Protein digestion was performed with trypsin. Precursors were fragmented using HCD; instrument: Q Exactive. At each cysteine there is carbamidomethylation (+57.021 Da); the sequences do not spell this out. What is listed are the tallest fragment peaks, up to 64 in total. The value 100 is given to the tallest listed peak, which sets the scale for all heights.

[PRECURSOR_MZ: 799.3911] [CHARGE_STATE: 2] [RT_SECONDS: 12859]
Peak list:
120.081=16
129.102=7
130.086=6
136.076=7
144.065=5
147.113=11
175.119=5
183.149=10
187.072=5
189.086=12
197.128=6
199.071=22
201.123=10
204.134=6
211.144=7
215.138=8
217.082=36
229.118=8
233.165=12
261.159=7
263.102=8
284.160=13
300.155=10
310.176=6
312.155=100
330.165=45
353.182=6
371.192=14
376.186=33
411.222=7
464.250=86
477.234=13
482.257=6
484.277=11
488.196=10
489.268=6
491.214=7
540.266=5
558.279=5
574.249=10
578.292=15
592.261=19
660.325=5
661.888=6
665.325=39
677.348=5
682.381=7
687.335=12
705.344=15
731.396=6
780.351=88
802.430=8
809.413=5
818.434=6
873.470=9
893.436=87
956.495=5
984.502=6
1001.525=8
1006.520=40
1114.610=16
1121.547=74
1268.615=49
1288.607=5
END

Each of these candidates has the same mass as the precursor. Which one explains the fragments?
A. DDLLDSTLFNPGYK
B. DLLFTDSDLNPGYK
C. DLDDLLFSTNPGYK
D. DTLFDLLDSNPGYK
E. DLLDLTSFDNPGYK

D

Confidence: 99%
Ions assigned: 120.081 [imm F] | 129.102 [y1-H2O] | 130.086 [y1-NH3] | 136.076 [imm Y] | 147.113 [y1] | 189.086 [a2] | 197.128 [internal TL-H2O] | 199.071 [b2-H2O] | 201.123 [internal DL-CO] | 215.138 [internal TL] | 217.082 [b2] | 229.118 [internal DL] | 233.165 [internal LF-CO] | 261.159 [internal LF] | 263.102 [internal FD] | 310.176 [y2] | 312.155 [b3-H2O] | 330.165 [b3] | 376.186 [internal LFD] | 464.250 [y4] | 477.234 [b4] | 489.268 [internal LFDL] | 574.249 [b5-H2O] | 578.292 [y5] | 592.261 [b5] | 665.325 [y6] | 677.348 [a6] | 687.335 [b6-H2O] | 705.344 [b6] | 780.351 [y7] | 818.434 [b7] | 893.436 [y8] | 1006.520 [y9] | 1121.547 [y10] | 1268.615 [y11] | 1288.607 [b12]